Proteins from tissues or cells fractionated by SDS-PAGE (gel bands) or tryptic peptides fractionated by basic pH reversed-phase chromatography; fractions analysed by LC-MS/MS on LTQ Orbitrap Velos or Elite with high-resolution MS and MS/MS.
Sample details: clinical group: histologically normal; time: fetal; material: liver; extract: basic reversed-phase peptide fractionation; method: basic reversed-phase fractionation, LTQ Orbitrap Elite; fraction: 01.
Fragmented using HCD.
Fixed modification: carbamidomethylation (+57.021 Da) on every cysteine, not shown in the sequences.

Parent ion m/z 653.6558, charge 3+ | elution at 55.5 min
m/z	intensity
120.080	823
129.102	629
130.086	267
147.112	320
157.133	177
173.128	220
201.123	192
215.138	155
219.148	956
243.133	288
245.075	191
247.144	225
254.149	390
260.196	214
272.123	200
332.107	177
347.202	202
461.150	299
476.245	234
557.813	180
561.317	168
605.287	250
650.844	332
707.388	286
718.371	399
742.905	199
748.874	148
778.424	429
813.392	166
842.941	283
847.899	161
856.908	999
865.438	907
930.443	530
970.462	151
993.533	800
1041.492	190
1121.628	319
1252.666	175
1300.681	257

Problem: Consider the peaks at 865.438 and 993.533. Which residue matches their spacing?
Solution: For a gap of 128.095, the match is lysine (K), with residue mass 128.095.

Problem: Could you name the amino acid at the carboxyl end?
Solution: Arginine (R)

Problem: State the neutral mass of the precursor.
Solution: (m/z − 1.00728) × 3 = 1957.946 Da.

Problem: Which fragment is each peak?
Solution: y3 347.202, y4 476.245, y5 605.287, y6 718.371, y7 865.438, y8 993.533, y9 1121.628, y9²⁺ 561.317, y10 1252.666, y12²⁺ 748.874, y13²⁺ 813.392, y14²⁺ 856.908, y15²⁺ 930.443, b2 247.144, y14-H2O²⁺ 847.899, a2 219.148, internal LE-CO 215.138, internal LE 243.133, internal ED 245.075, internal SED 332.107, internal SEDE 461.150, immonium F 120.080

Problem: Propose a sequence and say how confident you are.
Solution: VFSEDEMKKFLEEATR (confidence 0.99)

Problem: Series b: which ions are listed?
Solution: b2.

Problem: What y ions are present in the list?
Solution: y3, y4, y5, y6, y7, y8, y9, y10, y12, y13, y14 and y15.